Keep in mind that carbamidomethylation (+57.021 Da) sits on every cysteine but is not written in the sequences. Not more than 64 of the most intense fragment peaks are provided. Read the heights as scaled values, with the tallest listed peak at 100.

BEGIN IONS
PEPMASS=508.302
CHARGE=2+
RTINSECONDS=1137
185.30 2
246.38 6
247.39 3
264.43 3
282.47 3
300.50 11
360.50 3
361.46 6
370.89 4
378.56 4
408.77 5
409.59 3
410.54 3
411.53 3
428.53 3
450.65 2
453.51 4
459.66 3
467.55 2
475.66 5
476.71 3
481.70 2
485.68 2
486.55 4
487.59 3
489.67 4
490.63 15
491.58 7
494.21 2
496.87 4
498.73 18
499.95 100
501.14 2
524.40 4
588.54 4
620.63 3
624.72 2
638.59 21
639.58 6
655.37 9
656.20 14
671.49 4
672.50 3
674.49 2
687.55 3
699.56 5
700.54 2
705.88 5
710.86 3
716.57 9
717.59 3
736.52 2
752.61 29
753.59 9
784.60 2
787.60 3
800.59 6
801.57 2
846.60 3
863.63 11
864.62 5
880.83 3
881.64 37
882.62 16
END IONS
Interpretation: K[Label:13C(6)]ENPLQFK[Label:13C(6)]
Certainty: high, 99%
Chemical formula: C34[13C]12H74N12O13
Monoisotopic mass: 1014.5901 Da
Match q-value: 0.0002
Order not shown by the fragments: P4-L5
Assigned peaks: b2-H2O 246.38 | b2 264.43 | y2 300.50 | y3 428.53 | b5 588.54 | y5 638.59 | y5 M+1 639.58 | b6-NH3 699.56 | b6-NH3 M+1 700.54 | b6 716.57 | b6 M+1 717.59 | y6 752.61 | y6 M+1 753.59 | b7-NH3 846.60 | b7 863.63 | y7 881.64 | y7 M+1 882.62

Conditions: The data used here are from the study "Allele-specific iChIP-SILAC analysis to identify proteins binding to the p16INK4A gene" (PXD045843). The sample material stems from Homo sapiens. The protease here was trypsin. Mass spectrometer LTQ Orbitrap Velos, fragmentation CID. Fragment masses are of low resolution, good to about 0.5 m/z.